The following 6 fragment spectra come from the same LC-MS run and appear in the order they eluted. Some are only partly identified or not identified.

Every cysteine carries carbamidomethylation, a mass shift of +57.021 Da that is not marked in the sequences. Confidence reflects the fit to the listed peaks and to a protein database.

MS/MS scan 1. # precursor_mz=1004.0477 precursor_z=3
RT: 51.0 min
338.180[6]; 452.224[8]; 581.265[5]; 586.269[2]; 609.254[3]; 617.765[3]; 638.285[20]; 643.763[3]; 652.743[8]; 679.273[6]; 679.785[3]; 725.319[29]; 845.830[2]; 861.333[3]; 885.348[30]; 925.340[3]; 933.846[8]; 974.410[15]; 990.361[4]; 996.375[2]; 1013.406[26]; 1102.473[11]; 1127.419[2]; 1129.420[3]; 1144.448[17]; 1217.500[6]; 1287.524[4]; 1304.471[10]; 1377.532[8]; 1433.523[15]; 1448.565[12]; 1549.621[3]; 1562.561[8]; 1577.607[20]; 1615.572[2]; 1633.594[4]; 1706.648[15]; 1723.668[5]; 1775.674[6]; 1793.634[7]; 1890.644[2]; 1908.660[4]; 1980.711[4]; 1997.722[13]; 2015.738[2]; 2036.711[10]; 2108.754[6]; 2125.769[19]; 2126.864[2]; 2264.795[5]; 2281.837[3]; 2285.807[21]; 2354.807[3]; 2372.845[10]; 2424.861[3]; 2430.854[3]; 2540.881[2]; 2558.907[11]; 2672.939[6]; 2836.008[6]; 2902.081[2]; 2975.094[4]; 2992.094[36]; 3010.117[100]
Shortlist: {"RWENCDIQDCAEECMQCSGENYR": "high"}
Explained peaks: 3010.117 (precursor); 885.348 (y7); 725.319 (y6); 1013.406 (y8); 2285.807 (b17); 638.285 (y5); 1577.607 (b12); 2125.769 (b16); 1144.448 (y9); 1706.648 (b13); 1433.523 (y11); 974.410 (b7); 1997.722 (b15); 1448.565 (b11); 2558.907 (b20); 1102.473 (b8); 2036.711 (y16); 2372.845 (b18); 1304.471 (y10); 933.846 (b14(2+)); 1377.532 (b10); 1562.561 (y12); 652.743 (y10(2+)); 452.224 (y3); 1793.634 (y14); 2836.008 (b22); 338.180 (y2); 1217.500 (b9); 2108.754 (b16-NH3); 2672.939 (b21); 581.265 (y4); 2264.795 (y18); 990.361 (b15-H2O(2+)); 1980.711 (b15-NH3); 1908.660 (y15); 1633.594 (y13); 609.254 (b9(2+)); 2354.807 (b18-H2O); 1549.621 (a12); 2424.861 (y19); 861.333 (b6); 925.340 (b14-NH3(2+)); 1615.572 (y13-H2O); 1890.644 (y15-H2O); 1127.419 (y9-NH3); 2540.881 (b20-H2O); 996.375 (y8-NH3); 586.269 (b4)

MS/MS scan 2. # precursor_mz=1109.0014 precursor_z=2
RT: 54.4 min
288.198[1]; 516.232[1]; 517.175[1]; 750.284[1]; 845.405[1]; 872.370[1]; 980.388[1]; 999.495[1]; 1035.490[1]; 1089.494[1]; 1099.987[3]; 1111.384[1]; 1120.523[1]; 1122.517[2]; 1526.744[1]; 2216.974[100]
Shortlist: {"LTCACSGFTVSSTSM(ox)HWIR": "fairly high"}
Explained peaks: 2216.974 (precursor); 1099.987 (precursor-H2O(2+)); 845.405 (y6); 980.388 (b9-H2O); 1120.523 (y9); 750.284 (b7); 872.370 (b16(2+)); 288.198 (y2)

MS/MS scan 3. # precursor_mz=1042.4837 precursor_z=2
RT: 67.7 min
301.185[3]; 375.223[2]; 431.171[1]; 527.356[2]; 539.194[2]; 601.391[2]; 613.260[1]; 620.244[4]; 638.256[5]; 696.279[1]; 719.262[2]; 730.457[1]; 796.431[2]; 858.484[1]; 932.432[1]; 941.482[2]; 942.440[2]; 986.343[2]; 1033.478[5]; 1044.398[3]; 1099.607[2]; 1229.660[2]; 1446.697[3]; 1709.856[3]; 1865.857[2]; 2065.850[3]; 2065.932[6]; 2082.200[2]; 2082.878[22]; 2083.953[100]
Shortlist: {"GCASYVGCMGGEQSLLIGPK": "fairly high"}
Explained peaks: 2083.953 (precursor); 1033.478 (precursor-H2O(2+)); 638.256 (b6); 620.244 (b6-H2O); 1446.697 (y14); 301.185 (y3); 527.356 (y5); 1229.660 (y12); 539.194 (b5); 986.343 (b9)

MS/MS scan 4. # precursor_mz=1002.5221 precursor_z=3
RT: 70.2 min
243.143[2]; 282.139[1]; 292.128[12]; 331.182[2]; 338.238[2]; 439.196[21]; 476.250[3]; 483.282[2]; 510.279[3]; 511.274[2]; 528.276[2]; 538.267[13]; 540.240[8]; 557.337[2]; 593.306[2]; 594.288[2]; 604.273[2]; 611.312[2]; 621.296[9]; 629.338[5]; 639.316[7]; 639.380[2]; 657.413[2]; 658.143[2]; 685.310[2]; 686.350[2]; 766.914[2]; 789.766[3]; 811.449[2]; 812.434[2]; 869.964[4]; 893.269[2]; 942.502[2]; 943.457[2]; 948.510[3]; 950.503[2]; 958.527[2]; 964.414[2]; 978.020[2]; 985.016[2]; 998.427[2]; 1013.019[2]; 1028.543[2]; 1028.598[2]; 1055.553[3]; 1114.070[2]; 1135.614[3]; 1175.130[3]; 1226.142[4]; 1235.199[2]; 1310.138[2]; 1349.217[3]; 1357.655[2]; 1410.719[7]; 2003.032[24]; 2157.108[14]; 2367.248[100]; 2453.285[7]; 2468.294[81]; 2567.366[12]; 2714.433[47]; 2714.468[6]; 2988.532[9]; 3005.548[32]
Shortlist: {"YQFVTPLTSMVVTKPQEGDVEVANKPK": "fairly high"}
Explained peaks: 2367.248 (y22); 2468.294 (y23); 2714.433 (y25); 3005.548 (precursor); 439.196 (b3); 2157.108 (y20); 538.267 (b4); 292.128 (b2); 2567.366 (y24); 621.296 (b5-H2O); 639.316 (b5); 1410.719 (y13); 869.964 (y16(2+)); 1226.142 (y23-NH3(2+)); 1175.130 (y22-H2O(2+)); 1135.614 (y21(2+)); 1349.217 (y25-NH3(2+)); 476.250 (int(QFVT)); 639.380 (y6-NH3); 1028.543 (y19(2+)); 950.503 (b8); 243.143 (int(NK)); 593.306 (y11(2+)); 985.016 (y18(2+)); 557.337 (y5)

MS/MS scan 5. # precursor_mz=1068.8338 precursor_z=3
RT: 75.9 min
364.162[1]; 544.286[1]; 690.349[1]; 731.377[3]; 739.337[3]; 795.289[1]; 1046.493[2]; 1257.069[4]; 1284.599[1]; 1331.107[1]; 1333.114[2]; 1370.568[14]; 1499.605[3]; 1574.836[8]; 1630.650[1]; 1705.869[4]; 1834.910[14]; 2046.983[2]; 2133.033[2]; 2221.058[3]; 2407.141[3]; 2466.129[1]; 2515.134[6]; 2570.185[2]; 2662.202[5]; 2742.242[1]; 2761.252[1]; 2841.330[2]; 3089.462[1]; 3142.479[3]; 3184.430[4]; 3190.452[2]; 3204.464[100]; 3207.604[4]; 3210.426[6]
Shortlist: {"DTINVFPHISHTVIMEPDSM(ox)GQFEVGCK": "low", "DTINVFPHISHTVLMEPDSM(ox)GQFEVGCK": "low"}
The sequence fits with Ile and with Leu.
Explained peaks, assuming the first: 3204.464 (precursor); 1834.910 (b16); 1370.568 (y12); 1574.836 (b14); 2515.134 (y22); 2662.202 (y23); 1705.869 (b15); 731.377 (b13(2+)); 1499.605 (y13); 739.337 (y6); 2046.983 (b18); 2841.330 (b25); 2466.129 (b22); 2761.252 (y24); 3089.462 (y27); 1630.650 (y14); 2742.242 (b24); 690.349 (b6); 364.162 (y3)

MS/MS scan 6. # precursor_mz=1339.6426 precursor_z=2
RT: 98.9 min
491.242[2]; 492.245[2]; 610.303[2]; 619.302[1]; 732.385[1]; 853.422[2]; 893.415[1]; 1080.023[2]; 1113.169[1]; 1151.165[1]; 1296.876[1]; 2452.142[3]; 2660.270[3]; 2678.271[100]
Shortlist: {"NIFFSPFSVSM(ox)ALSELCLGAGGETK": "low"}
Explained peaks: 2678.271 (precursor); 491.242 (y5); 853.422 (b7); 732.385 (y8); 619.302 (y7)

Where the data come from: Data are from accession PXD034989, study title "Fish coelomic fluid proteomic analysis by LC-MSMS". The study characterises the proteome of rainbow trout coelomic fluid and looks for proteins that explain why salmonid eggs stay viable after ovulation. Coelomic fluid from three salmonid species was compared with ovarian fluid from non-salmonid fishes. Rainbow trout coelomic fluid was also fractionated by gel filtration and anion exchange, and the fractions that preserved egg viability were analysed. Protease for the digest: trypsin. Tandem mass spectra were obtained on timsTOF Pro.